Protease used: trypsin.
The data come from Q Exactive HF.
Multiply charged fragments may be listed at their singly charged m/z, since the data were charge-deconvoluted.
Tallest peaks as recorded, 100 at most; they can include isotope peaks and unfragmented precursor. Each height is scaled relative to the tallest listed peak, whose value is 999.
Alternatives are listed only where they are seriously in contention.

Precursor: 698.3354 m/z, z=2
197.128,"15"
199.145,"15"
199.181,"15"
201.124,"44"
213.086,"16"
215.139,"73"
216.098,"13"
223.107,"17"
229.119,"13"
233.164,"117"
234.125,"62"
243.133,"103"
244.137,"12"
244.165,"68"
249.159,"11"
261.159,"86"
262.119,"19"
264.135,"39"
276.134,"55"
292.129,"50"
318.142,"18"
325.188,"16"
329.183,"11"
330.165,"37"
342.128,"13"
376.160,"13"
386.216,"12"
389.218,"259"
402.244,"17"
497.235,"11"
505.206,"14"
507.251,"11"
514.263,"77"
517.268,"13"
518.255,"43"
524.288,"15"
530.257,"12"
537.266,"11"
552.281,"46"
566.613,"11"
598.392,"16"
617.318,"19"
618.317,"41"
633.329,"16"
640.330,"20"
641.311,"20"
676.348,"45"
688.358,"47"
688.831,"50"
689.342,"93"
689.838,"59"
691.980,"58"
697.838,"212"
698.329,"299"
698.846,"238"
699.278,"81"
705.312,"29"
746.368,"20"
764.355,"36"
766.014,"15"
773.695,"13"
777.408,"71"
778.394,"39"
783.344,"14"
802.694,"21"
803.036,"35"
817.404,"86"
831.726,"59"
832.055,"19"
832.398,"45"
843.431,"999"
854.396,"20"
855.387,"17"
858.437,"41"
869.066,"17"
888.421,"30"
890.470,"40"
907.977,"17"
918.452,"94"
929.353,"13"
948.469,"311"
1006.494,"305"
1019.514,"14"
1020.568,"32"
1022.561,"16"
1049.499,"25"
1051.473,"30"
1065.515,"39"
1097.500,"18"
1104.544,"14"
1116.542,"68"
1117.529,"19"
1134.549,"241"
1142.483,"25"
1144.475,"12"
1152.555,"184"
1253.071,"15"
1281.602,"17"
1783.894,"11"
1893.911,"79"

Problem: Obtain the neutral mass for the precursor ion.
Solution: The calculation (m/z − 1.00728) × 2 returns 1394.656 Da.

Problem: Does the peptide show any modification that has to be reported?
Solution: Affirmative: deamidation on N3.

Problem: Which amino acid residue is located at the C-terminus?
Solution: That is lysine (K).

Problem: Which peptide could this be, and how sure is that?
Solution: NFN[Deamidated]EITSIEEAK - 90%

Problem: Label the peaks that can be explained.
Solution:
698.329 → parent++
1134.549 → y10
689.342 → parent-H2O++
777.408 → y7
1116.542 → y10-H2O
234.125 → a2
689.838 → parent-H2O++ M+1
676.348 → y6
201.124 → y2-NH3
890.470 → y8
330.165 → y3-NH3
1049.499 → b9
641.311 → y11++
1117.529 → y10-NH3
262.119 → b2
1281.602 → y11
1019.514 → y9
329.183 → y3-H2O

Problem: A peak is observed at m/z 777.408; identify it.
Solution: The peak at m/z 777.408 is y7: the last 7 residues (TSIEEAK), charge 1+.

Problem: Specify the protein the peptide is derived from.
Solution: Splicing factor SF3a60 homolog (ATO, Q9FG01), residues 448 to 459 (other genes whose proteins hold it: 2).

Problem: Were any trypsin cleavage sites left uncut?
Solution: None present.